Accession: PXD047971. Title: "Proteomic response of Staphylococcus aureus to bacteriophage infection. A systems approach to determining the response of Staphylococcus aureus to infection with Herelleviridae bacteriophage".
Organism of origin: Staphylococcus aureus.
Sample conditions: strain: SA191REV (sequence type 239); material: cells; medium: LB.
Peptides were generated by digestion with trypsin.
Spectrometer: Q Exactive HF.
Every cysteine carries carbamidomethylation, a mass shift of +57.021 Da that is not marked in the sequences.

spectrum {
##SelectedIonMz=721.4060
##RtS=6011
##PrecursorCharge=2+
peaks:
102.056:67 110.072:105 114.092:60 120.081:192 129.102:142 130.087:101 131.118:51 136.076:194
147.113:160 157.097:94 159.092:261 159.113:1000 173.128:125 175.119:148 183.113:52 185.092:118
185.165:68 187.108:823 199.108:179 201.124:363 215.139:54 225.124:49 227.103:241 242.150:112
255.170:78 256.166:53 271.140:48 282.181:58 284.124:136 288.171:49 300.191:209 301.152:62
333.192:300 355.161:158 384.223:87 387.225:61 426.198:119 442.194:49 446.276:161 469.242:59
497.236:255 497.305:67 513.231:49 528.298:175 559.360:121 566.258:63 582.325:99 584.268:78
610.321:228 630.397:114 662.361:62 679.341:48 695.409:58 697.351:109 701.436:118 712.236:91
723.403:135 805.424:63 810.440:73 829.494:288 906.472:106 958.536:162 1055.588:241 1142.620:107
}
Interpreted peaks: {"102.056": "Imm-E", "129.102": "y1-H2O+", "130.087": "y1-NH3+", "147.113": "y1+", "157.097": "int. SP-CO", "159.092": "Imm-W", "159.113": "a2+", "173.128": "int. IS-CO", "183.113": "int. IS-H2O", "185.092": "int. SP", "187.108": "b2+", "199.108": "int. PE-CO", "201.124": "int. IS", "227.103": "int. PE", "256.166": "int. AAL", "271.140": "int. GAAA", "282.181": "b3-H2O+", "284.124": "int. PEG", "300.191": "b3+", "333.192": "y2+", "355.161": "int. PEGA", "387.225": "b4+", "426.198": "int. PEGAA", "446.276": "y3+", "497.236": "int. PEGAAA", "528.298": "y10++", "559.360": "y4+", "630.397": "y5+", "701.436": "y6+", "829.494": "y8+", "958.536": "y9+", "1055.588": "y10+", "1142.620": "y11+"}
Ranking:
1) SVISPEGAAALLWK (prob. 99%)
Mods: none; Precursor mass error: -0.2 ppm; Bonds covered: 11 of 13; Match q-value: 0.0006; From protein: Acetyl-coenzyme A carboxylase carboxyl transferase subunit alpha (accA, Q99TG3); Location: 219-232; Protein's organism: Staphylococcus aureus; Neutral mass: 1440.797 Da; Order not shown by the fragments: S1-V2, G7-A8